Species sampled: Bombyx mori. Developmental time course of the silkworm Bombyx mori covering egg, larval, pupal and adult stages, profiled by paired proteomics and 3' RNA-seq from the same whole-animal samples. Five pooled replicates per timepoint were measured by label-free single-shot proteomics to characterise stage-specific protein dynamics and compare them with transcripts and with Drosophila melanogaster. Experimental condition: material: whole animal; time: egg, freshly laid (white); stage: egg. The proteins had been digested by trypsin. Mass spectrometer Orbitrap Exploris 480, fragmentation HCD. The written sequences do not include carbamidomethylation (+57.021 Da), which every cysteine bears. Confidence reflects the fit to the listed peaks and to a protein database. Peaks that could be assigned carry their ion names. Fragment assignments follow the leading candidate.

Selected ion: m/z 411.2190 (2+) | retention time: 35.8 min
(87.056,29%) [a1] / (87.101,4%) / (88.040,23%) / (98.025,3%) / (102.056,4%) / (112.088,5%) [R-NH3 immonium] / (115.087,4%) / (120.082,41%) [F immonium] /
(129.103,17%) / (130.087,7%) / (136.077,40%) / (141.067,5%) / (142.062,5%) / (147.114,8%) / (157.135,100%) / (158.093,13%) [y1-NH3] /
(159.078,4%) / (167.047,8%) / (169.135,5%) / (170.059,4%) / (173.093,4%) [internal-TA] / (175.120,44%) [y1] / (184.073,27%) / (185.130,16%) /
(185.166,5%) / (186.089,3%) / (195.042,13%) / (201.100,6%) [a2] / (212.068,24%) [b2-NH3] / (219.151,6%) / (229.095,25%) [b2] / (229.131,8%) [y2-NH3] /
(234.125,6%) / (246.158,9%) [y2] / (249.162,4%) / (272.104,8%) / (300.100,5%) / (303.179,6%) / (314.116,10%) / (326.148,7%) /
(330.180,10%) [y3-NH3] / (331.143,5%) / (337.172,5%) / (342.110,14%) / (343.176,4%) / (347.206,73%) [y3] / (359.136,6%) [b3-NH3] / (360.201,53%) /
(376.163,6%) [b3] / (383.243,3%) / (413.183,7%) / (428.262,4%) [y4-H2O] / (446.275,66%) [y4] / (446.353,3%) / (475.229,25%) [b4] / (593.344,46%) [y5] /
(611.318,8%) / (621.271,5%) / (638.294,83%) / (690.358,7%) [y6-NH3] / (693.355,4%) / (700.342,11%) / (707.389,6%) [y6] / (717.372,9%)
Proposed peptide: NNFVTAR, confident
PTMs: none; Precursor error: +5.2 ppm; Bonds covered: 6 of 6; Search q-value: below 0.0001; Species: Bombyx mori; Measured neutral mass: 820.423 Da